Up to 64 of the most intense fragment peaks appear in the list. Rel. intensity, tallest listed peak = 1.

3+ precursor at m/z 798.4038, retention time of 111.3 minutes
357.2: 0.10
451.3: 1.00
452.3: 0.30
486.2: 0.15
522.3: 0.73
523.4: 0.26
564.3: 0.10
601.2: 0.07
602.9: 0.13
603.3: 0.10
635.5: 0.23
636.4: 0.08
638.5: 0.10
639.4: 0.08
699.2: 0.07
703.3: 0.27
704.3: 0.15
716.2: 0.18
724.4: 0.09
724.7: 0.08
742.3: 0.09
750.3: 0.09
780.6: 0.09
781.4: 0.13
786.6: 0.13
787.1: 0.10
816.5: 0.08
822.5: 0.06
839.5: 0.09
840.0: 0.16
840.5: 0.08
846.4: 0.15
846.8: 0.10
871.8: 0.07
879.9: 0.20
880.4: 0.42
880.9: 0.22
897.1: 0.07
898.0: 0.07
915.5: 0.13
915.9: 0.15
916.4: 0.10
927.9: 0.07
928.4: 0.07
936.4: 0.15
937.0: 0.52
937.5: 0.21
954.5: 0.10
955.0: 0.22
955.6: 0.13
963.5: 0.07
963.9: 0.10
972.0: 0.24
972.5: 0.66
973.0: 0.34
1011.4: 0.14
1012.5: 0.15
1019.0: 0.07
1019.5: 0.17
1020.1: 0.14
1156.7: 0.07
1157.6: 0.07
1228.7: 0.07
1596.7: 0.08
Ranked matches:
1. [Acetyl]-ANEEDDPVVQEIDVYLAK[TMTpro], probability 99%
Modified residues: acetylation on the N-terminus and a TMTpro tag on K18
Mass error: -3.1 ppm
Matched intensity: 43%
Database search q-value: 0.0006
Precursor neutral mass: 2392.190 Da
Order taken from the database: A1-E3, P7-V9, Q10-I12, D13-Y15
Assigned peaks: 451.3 (y1 +K[TMTpro]) | 522.3 (y2 +A) | 635.5 (y3 +L) | 1012.5 (y6 +DVY) | 839.5 (y12^2) | 897.1 (y13^2 +D) | 954.5 (y14^2 +D) | 1019.5 (y15^2 +E) | 357.2 (b3 +[Acetyl]-ANE) | 486.2 (b4 +E) | 601.2 (b5 +D) | 716.2 (b6 +D) | 1011.4 (b9 +PVV) | 879.9 (b15^2) | 936.4 (b16^2 +L) | 972.0 (b17^2 +A) | 780.6 (y4-H2O) | 781.4 (y4-NH3) | 699.2 (b6-NH3) | 452.3 (y1 isotope) | 523.4 (y2 isotope) | 636.4 (y3 isotope)

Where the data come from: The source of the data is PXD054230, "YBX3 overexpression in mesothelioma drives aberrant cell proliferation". The sample derives from Homo sapiens. Experimental condition: material: cultured cells; mixed conditions: mesothelioma patient-derived cell lines 7T, 8T, 13T and healthy primary control cells. The protein sample was treated with trypsin for digestion. Data were collected with CID fragmentation on Orbitrap Fusion Lumos. Fragment masses are of low resolution, good to about 0.5 m/z.